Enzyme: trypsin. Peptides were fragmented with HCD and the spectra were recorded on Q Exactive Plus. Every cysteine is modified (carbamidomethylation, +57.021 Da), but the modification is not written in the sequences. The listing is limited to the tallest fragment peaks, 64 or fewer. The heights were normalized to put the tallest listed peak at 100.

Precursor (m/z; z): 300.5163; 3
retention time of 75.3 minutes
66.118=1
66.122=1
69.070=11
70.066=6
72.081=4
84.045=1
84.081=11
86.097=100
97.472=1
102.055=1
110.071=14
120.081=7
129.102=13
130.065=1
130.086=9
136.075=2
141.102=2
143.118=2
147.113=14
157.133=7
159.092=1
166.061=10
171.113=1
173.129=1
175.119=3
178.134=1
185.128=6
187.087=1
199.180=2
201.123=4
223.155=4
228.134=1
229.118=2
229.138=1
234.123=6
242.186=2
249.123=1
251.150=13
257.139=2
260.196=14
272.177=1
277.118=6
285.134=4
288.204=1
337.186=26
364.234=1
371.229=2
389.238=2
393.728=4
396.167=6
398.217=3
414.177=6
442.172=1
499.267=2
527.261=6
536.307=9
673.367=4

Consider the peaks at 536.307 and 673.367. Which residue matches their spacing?
Measured gap 137.060 versus residue mass 137.059: a match to histidine (H).

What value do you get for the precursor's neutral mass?
898.527 Da, where the mass equals 3 times (m/z − 1.00728).

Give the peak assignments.
147.113 -> y1; 260.196 -> y2; 389.238 -> y3; 536.307 -> y4; 673.367 -> y5; 337.186 -> y5++; 393.728 -> y6++; 364.234 -> b3; 129.102 -> y1-H2O; 130.086 -> y1-NH3; 242.186 -> y2-H2O; 371.229 -> y3-H2O; 199.180 -> a2; 223.155 -> internal IH-CO; 249.123 -> internal FE-CO; 251.150 -> internal IH; 257.139 -> internal HF-CO; 277.118 -> internal FE; 285.134 -> internal HF; 396.167 -> internal HFE-H2O; 398.217 -> internal IHF; 414.177 -> internal HFE; 527.261 -> internal IHFE; 84.045 -> immonium E-H2O; 84.081 -> immonium K-NH3; 86.097 -> immonium L/I; 102.055 -> immonium E; 110.071 -> immonium H; 120.081 -> immonium F

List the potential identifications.
IIHFEIK
Match probability: 0.99

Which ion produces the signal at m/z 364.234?
Ion b3 is the peak at m/z 364.234: the first 3 residues (IIH), charge 1+.

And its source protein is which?
Netrin-G1 (Ntng1, Q8R4G0), residues 220 to 226.

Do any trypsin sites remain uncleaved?
None present.